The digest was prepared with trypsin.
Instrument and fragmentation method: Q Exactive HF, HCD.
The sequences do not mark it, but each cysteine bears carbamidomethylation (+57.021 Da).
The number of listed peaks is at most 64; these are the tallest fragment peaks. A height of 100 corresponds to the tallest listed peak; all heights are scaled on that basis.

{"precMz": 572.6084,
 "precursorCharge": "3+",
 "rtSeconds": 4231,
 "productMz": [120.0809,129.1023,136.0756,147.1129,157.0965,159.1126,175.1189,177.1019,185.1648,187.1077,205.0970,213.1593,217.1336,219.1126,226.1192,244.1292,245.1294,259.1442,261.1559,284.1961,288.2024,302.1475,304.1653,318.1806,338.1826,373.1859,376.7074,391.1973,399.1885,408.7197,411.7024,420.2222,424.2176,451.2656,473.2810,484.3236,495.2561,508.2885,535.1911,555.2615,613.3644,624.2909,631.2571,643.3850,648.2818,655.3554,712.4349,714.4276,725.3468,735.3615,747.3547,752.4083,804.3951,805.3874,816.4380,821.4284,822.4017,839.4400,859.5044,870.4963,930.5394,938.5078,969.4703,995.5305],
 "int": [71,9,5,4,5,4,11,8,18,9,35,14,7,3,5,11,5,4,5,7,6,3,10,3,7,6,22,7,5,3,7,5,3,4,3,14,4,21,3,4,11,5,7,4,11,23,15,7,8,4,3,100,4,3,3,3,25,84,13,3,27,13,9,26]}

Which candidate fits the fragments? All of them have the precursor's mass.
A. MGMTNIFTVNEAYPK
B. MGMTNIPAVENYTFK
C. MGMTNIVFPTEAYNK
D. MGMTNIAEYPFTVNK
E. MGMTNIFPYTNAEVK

Answer: C
b and y ions matched: 3 for A, 3 for B, 12 for C, 4 for D and 3 for E.

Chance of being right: 0.99
Peak identities: {"immonium F": 120.0809, "y7": 822.4017, "b6": 648.2818, "y2-NH3": 244.1292, "y8": 969.4703, "y1-H2O": 129.1023, "y6": 725.3468, "y7²⁺": 411.7024, "b6-NH3": 631.2571, "y2": 261.1559, "y5": 624.2909, "int. PTEA": 399.1885, "immonium Y": 136.0756, "y4": 495.2561, "y1": 147.1129, "y7-H2O": 804.3951, "b5": 535.1911, "y3": 424.2176, "b7": 747.3547}
Further peaks fit a co-eluting peptide: FGVSPFGIYR (2+, m/z 571.80): y1 175.1189, b2 205.0970, b3 304.1653, y2 338.1826, b4 391.1973, y3 451.2656, y4 508.2885, y5 655.3554, y6 752.4083, y7 839.4400, y8 938.5078, y9 995.5305